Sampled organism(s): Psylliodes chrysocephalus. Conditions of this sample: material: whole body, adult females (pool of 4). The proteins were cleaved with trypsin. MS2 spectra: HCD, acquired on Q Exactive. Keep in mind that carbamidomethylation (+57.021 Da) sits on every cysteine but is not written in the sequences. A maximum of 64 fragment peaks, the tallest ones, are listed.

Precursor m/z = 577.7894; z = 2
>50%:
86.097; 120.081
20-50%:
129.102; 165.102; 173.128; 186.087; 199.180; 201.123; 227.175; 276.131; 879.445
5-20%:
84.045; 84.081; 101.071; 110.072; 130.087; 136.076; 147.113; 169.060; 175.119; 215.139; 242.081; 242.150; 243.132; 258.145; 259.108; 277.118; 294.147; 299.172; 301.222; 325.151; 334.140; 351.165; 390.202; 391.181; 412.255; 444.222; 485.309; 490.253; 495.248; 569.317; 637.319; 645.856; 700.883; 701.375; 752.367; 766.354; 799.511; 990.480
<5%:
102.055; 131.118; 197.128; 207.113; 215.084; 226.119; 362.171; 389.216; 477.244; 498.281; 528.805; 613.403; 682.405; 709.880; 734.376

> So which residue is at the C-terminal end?
K = lysine.

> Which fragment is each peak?
y1 147.113
y3 391.181
y4 490.253
y5 637.319
y6 766.354
y7 879.445
b2 276.131
b3 389.216
y1-H2O 129.102
y1-NH3 130.087
y2-H2O 258.145
y8-NH3 990.480
y8-H2O^2+ 495.248
b2-NH3 259.108
int IE-CO 215.139
int QI 242.150
int IE 243.132
int EF 277.118
int FVD 362.171
int IEF 390.202
imm. E-H2O 84.045
imm. K-NH3 84.081
imm. L/I 86.097
imm. Q 101.071
imm. E 102.055
imm. F 120.081

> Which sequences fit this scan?
  FQIEFVDEK, 99%

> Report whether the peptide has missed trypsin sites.
None.

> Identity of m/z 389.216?
That peak, m/z 389.216, is b3: the first 3 residues (FQI), charge 1+.